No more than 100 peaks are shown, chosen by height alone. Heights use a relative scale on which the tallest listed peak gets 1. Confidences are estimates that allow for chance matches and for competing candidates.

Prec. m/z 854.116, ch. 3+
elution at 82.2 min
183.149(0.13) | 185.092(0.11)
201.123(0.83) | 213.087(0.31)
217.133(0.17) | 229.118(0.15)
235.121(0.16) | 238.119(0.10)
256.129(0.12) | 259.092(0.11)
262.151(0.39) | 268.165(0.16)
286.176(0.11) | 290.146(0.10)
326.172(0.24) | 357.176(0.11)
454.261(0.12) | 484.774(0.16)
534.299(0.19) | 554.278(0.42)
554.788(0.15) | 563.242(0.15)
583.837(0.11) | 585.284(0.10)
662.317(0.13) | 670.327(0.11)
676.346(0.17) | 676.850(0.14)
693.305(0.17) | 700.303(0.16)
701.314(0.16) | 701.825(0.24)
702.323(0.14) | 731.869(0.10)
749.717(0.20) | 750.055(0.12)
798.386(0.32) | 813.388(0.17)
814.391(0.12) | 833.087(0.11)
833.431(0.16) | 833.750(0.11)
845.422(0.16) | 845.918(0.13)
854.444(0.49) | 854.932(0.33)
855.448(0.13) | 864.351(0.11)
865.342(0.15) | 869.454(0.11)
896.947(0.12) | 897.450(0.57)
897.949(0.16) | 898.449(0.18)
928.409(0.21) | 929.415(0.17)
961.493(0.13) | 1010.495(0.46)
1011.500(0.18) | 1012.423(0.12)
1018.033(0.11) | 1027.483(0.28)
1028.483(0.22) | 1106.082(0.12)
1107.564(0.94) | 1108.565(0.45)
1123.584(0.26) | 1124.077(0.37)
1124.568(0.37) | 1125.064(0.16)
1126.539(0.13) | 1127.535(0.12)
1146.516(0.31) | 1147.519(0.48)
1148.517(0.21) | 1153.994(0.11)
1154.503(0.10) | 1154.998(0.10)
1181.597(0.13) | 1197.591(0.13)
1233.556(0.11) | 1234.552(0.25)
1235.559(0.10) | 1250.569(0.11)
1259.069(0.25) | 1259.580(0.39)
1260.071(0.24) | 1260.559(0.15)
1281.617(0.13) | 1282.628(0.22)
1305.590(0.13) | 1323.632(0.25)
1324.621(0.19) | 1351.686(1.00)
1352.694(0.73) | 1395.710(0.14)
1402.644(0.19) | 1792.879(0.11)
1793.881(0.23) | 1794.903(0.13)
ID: SLIPDIKPLAGQ[+0.9840]EAVVDLHADDSR - fairly high
Modifications: deamidation on Q12
Elemental formula: C111H182N30O39
Calculated monoisotopic mass: 2559.3180 Da
Share of listed intensity explained: 23%
Backbone bonds with an ion: 13 of 23
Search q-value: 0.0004
Precursor neutral mass: 2559.326 Da
Residues the ladder does not order: S1-L2, P4-D5, P8-E13, A20-D22, S23-R24
Peak assignments: 201.123 b2, 262.151 y2, 326.172 int. IPD, 563.242 y5, 700.303 y6, 749.717 y21+++, 750.055 y21+++ isotope, 813.388 y7, 814.391 y7 isotope, 897.450 y17++, 897.949 y17++ isotope, 898.449 y17++ 2nd isotope, 928.409 y8, 929.415 y8 isotope, 961.493 y18++, 1018.033 y19++, 1027.483 y9, 1028.483 y9 isotope, 1126.539 y10, 1127.535 y10 isotope, 1197.591 y11, 1793.881 y17

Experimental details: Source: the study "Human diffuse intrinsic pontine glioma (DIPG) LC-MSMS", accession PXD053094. Species: Homo sapiens. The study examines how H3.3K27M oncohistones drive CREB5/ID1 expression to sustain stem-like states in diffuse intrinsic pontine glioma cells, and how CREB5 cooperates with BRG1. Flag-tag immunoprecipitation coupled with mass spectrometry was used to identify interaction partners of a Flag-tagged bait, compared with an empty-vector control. Conditions of this sample: material: anti-Flag immunoprecipitate from whole-cell lysate; extract: Flag affinity pull-down, SDS-PAGE gel bands. Protease: trypsin. Measured on Q Exactive HF (HCD).